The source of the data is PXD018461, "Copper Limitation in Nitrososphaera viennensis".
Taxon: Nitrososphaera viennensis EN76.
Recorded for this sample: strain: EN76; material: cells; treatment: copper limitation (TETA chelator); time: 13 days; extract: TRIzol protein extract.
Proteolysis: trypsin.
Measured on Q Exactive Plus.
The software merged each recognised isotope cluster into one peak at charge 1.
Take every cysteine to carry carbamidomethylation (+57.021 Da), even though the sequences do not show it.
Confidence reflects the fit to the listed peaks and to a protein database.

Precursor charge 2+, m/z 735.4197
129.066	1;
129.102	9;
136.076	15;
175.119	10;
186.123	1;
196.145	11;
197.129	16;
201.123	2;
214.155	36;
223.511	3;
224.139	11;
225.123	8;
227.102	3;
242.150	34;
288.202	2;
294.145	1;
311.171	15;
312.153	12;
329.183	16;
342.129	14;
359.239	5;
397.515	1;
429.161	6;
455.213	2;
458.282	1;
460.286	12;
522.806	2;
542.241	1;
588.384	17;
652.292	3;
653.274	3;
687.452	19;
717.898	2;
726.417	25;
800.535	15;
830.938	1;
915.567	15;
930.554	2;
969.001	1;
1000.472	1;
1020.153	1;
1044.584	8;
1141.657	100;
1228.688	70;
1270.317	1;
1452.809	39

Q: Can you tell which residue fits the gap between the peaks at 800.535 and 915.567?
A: For a gap of 115.032, the match is aspartate (D), with residue mass 115.027.

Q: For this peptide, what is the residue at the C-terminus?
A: R = arginine.

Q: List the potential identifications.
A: {"QLSPEDIVKTALR": "99%"}

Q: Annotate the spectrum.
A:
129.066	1 [?];
129.102	9 [?];
136.076	15 [?];
175.119	10 [y1];
186.123	1 [?];
196.145	11 [?];
197.129	16 [?];
201.123	2 [internal LS];
214.155	36 [a2];
223.511	3 [?];
224.139	11 [b2-H2O];
225.123	8 [b2-NH3];
227.102	3 [internal PE];
242.150	34 [b2];
288.202	2 [y2];
294.145	1 [?];
311.171	15 [b3-H2O];
312.153	12 [b3-NH3];
329.183	16 [b3];
342.129	14 [internal PED];
359.239	5 [y3];
397.515	1 [?];
429.161	6 [internal SPED];
455.213	2 [internal PEDI];
458.282	1 [y8 2+];
460.286	12 [y4];
522.806	2 [y9 2+];
542.241	1 [?];
588.384	17 [y5];
652.292	3 [b6-H2O];
653.274	3 [b6-NH3];
687.452	19 [y6];
717.898	2 [?];
726.417	25 [precursor-H2O 2+];
800.535	15 [y7];
830.938	1 [?];
915.567	15 [y8];
930.554	2 [?];
969.001	1 [?];
1000.472	1 [?];
1020.153	1 [?];
1044.584	8 [?];
1141.657	100 [y10];
1228.688	70 [y11];
1270.317	1 [?];
1452.809	39 [?]

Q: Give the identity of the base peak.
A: The peak at m/z 1141.657 is assigned to y10, which represents the last 10 residues (PEDIVKTALR), charge 1+.

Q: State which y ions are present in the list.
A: y1, y2, y3, y4, y5, y6, y7, y8, y9, y10 and y11.

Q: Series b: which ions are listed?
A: b2 and b3.